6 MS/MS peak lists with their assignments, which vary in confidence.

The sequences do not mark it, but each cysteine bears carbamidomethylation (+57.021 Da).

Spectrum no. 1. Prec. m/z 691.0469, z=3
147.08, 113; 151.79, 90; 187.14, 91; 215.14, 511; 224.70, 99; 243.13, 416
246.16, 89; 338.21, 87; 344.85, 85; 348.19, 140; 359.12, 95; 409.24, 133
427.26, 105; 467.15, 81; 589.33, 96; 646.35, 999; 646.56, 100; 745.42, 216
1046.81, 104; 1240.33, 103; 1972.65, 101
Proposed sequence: EIIALDDQLTTLVGAVANSK
Estimated probability: 0.90
Formula: C90H155N23O32 | Error: -1.0 ppm | Explained intensity: 70%
Ion assignments:
y3: 348.19
y6: 589.33
y7: 646.35
y8: 745.42
b2: 243.13
b4: 427.26
b3-H2O: 338.21
b4-H2O: 409.24
a2: 215.14

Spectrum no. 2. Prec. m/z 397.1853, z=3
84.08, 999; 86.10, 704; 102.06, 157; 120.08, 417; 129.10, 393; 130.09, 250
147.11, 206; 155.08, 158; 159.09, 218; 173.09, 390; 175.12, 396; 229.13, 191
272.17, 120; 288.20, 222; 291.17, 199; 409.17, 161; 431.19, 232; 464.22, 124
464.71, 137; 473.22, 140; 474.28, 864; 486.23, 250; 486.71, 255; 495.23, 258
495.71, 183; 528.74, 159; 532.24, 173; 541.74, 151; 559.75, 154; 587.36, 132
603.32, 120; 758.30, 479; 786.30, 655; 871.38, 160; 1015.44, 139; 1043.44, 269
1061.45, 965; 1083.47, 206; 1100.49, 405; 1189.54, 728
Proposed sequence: no confident match

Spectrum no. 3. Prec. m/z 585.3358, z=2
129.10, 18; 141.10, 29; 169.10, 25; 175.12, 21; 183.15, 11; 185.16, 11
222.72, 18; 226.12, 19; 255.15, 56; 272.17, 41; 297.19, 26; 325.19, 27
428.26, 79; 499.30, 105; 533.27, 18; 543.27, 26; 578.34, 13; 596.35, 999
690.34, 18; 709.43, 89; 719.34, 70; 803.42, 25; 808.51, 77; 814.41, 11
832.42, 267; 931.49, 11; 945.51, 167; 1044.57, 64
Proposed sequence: unknown

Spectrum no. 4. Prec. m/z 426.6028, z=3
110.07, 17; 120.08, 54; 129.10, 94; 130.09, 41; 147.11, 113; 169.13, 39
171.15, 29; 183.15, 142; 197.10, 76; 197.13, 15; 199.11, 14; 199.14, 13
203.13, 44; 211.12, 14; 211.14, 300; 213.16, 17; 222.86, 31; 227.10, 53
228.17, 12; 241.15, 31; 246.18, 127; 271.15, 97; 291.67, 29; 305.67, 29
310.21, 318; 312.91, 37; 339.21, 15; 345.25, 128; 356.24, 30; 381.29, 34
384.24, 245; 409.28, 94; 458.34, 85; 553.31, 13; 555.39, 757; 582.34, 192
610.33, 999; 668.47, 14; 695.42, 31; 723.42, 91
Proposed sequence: no peptide assigned

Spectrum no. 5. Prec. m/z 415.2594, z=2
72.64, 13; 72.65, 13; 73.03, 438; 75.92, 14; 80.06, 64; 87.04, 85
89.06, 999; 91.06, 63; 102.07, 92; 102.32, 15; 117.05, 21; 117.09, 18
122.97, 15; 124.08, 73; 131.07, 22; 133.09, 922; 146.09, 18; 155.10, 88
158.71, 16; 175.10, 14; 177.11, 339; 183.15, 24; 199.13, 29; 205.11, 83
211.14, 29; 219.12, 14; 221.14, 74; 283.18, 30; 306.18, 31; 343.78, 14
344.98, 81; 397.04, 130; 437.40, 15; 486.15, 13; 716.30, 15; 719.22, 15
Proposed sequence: not identified

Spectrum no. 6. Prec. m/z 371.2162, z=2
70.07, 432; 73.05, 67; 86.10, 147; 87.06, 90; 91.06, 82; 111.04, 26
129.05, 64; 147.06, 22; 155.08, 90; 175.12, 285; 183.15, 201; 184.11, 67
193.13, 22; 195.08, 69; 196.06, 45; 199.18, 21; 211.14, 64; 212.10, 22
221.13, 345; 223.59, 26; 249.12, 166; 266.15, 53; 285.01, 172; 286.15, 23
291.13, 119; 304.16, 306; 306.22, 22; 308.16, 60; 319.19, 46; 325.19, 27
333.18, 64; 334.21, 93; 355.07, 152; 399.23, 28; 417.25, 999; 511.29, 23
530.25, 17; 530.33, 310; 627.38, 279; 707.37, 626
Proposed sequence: unassigned

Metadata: Source organism: Verticillium dahliae JR2. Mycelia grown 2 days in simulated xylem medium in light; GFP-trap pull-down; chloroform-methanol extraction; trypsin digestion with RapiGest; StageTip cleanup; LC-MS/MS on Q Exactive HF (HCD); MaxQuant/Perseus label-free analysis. Peptides were produced with trypsin as the protease. These spectra were measured on Q Exactive HF. Note that fragments of known charge are reported as if singly charged.